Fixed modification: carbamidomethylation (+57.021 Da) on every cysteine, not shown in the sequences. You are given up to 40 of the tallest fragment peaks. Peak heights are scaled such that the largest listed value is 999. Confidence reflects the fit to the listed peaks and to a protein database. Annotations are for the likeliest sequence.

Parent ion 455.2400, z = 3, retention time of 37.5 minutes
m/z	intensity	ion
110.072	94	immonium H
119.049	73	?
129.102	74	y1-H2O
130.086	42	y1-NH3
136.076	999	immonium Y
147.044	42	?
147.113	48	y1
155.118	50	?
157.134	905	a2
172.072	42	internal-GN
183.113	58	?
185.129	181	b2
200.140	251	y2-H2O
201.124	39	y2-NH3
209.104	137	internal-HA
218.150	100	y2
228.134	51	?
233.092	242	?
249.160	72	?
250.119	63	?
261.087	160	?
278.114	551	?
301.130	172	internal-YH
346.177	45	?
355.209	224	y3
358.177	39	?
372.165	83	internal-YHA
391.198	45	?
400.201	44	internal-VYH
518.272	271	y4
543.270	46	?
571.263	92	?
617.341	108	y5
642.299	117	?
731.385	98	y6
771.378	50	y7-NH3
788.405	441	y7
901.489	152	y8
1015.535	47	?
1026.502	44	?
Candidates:
- ALYN[Deamidated]LGNVYHAK (unlikely)
- ALYN[Deamidated]IGNVYHAK (unlikely)
- ALYNLGNVYHAK via the M+1 peak (unlikely)
Neutral mass: 1362.698 Da

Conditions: In terms of species, the sample is from Homo sapiens. For digestion, trypsin was used. Fragment ions were generated by HCD.